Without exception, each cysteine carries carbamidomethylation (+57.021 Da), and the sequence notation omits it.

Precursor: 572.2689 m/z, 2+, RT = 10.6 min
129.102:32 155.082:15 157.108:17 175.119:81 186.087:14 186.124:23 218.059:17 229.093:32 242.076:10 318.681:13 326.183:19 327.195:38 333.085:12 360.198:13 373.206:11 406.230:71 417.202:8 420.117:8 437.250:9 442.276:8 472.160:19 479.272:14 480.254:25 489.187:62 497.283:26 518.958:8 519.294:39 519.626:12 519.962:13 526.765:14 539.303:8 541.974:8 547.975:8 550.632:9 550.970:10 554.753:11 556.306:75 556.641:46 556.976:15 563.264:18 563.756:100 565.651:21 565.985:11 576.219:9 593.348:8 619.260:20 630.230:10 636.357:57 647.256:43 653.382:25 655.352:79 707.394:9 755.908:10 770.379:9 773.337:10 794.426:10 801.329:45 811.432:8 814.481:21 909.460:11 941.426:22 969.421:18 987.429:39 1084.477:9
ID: RGCDSAPGPAR
Estimated confidence: 99%
Also possible: n/a
Modified residues: only the fixed ones | Chemical formula: C44H74N18O16S | Error: -1.6 ppm | Backbone bonds with an ion: 7 of 10 | Source protein: EZH inhibitory protein (EZHIP, Q86X51) | Position in protein: 280-290 | Species: Homo sapiens | Precursor neutral mass: 1142.523 Da | Residues the ladder does not order: G2-C3, P7-G8, P9-A10
Peaks accounted for: 155.082 (int(PG)), 157.108 (y(1)-H2O), 175.119 (y(1)), 218.059 (int(GC)), 326.183 (y(3)-NH3), 333.085 (int(GCD)), 420.117 (int(GCDS)), 472.160 (b(4)-NH3), 480.254 (y(5)-NH3), 489.187 (b(4)), 497.283 (y(5)), 563.264 (precursor-H2O++), 563.756 (precursor-NH3++), 576.219 (b(5)), 619.260 (a(6)), 630.230 (b(6)-NH3), 647.256 (b(6)), 655.352 (y(7)), 770.379 (y(8)), 773.337 (a(8)), 801.329 (b(8)), 941.426 (a(10)), 969.421 (b(10)), 987.429 (y(10))

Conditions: The sample was obtained from Homo sapiens. Sample conditions: clinical group: histologically normal; time: fetal; material: ovary; extract: basic reversed-phase peptide fractionation; method: basic reversed-phase fractionation, LTQ Orbitrap Elite; fraction: 03. Digestion of the proteins employed trypsin. The method of fragmentation was HCD.